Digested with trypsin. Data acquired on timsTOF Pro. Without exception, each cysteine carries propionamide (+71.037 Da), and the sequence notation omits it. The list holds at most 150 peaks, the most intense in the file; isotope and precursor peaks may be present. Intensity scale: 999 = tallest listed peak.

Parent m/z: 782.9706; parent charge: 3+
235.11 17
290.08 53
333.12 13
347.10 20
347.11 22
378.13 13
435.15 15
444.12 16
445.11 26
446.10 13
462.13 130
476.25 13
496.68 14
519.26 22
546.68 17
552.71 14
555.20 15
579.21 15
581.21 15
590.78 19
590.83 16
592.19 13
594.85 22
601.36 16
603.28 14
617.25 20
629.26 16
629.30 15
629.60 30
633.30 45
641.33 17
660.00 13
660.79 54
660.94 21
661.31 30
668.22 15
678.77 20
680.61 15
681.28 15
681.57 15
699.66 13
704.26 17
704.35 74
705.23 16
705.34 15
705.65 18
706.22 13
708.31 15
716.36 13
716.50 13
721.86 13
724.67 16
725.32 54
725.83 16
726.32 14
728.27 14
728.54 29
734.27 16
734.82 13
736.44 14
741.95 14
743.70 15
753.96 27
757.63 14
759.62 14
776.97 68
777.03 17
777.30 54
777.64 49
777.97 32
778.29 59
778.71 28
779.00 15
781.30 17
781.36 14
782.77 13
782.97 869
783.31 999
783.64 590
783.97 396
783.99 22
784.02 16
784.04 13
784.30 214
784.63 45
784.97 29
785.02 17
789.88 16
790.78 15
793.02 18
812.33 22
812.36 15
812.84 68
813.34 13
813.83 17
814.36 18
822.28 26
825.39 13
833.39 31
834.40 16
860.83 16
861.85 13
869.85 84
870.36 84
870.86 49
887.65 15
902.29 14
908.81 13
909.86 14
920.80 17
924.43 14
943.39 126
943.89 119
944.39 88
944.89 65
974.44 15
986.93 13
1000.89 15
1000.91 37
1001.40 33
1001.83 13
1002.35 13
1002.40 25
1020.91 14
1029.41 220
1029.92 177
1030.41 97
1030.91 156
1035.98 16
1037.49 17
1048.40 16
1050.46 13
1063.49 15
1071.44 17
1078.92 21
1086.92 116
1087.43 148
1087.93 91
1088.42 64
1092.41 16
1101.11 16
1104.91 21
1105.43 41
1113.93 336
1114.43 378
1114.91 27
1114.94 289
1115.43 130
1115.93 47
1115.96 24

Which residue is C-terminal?
K = lysine.

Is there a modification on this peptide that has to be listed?
No, nothing to report.

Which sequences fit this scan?
CDGDFDCEDRTDEANCPTK
Probability correct: 99%

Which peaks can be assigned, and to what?
783.31: precursor^3 13C | 782.97: precursor^3 | 783.64: precursor^3 13C2 | 783.97: precursor^3 13C3 | 1029.41: y17^2 | 1087.43: y18^2 13C | 462.13: b4 | 943.39: y15^2 | 943.89: y15^2 13C | 1086.92: y18^2 | 1087.93: y18^2 13C2 | 944.39: y15^2 13C2 | 870.36: y14^2 13C | 869.85: y14^2 | 704.35: y6 | 776.97: precursor-18^3 | 944.89: y15^2 13C3 | 777.30: precursor-18^3 13C | 660.79: y11^2 | 725.32: y12^2 | 290.08: b2 | 777.64: precursor-18^3 13C2 | 870.86: y14^2 13C2 | 633.30: y5 | 1000.91: y16^2 | 1001.40: y16^2 13C | 777.97: precursor-18^3 13C3 | 833.39: y7 | 822.28: b13^2 | 812.33: y13^2 | 519.26: y4 | 347.10: b3 | 725.83: y12^2 13C | 444.12: b4-18 | 1020.91: y17-17^2 | 603.28: y10^2 | 706.22: b6-18 | 1001.83: b16^2

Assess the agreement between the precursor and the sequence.
The error is +2.8 ppm, given a calculated m/z of 782.9684.

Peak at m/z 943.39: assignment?
mz=943.39; ion=y15^2; description=the last 15 residues (FDCEDRTDEANCPTK), charge 2+

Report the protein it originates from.
Basement membrane-specific heparan sulfate proteoglycan core protein (HSPG2, P98160), residues 344 to 362.